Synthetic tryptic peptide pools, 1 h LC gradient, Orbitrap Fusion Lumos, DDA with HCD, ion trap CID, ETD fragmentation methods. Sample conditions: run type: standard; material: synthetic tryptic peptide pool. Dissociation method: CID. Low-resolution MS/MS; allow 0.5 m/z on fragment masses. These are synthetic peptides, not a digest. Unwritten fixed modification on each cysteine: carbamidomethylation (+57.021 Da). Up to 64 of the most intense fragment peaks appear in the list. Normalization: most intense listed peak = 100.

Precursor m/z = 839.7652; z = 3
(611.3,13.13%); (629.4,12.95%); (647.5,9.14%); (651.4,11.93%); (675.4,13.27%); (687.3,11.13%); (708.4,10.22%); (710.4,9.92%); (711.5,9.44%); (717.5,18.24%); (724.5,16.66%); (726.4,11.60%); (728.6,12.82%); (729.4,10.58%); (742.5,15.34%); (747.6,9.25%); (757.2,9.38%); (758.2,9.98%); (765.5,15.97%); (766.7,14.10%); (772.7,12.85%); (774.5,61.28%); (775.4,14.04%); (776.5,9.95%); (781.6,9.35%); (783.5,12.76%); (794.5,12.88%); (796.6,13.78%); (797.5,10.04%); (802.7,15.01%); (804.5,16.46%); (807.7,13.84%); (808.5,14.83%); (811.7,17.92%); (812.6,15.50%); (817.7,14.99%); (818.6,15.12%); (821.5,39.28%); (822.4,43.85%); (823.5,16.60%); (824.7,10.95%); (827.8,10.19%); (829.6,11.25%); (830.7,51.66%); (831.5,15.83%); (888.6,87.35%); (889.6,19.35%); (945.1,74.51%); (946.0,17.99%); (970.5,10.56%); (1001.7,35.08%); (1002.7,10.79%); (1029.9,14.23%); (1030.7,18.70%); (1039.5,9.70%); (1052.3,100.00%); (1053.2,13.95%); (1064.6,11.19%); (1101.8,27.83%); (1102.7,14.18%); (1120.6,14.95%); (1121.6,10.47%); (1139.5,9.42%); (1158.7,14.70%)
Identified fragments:
| m/z | ion |
|---|---|
| 1052.3 | y20(2+) |
| 888.6 | y17(2+) |
| 945.1 | y18(2+) |
| 774.5 | y15(2+) |
| 821.5 | y7 |
| 1001.7 | y19(2+) |
| 1101.8 | y21(2+) |
| 717.5 | y14(2+) |
| 724.5 | b7-H2O |
| 742.5 | b7 |
| 629.4 | b6 |
| 970.5 | b9 |
Call: MALVTLLVENGADVQAAAHGDFFK (confidence 90%)
Modifications: none; Elemental formula: C113H177N29O34S; Mass error: +0.2 ppm; Explained intensity: 40%; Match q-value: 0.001; Residues whose order the peaks leave open: M1-L3, V8-E9, G11-A17, A18-K24